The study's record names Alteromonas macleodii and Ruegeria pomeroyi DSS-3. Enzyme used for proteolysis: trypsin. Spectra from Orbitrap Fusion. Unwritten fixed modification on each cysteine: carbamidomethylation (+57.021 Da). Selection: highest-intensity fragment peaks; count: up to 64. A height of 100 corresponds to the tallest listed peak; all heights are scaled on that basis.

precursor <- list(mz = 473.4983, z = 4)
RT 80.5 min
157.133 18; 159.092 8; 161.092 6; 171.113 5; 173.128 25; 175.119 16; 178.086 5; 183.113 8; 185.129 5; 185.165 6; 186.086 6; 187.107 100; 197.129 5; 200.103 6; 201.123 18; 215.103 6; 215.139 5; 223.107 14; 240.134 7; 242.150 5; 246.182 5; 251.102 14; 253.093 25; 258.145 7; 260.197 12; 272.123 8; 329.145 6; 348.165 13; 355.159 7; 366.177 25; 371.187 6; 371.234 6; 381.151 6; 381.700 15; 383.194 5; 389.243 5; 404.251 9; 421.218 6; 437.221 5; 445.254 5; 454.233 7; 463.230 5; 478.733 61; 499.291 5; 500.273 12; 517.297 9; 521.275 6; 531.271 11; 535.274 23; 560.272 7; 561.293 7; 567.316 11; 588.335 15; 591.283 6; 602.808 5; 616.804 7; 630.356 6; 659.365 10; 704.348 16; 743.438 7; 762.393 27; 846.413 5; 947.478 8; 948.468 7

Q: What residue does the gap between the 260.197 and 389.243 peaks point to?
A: The gap equals 129.046 and corresponds to glutamate (E), which has a residue mass of 129.043.

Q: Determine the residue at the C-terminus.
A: Lysine (K).

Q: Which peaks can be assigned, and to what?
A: y2 +IK = 260.197; y3 +E = 389.243; y4 +Q = 517.297; y5 +A = 588.335; y6 +A = 659.365; b2 +HD = 253.093; b3 +I = 366.177; b4 +P = 463.230; b8(2+) = 421.218; b9(2+) +D = 478.733; b10(2+) +L = 535.274; b11(2+) +Y = 616.804; y4-18 = 499.291; y4-17 = 500.273; b3-18 = 348.165; internal LGA = 242.150; internal AQE = 329.145; internal GAHD = 381.151; internal PLGAHD = 591.283

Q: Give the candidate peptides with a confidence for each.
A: HDIPLGAHDLYAAQEIK
ID confidence: firm, 99%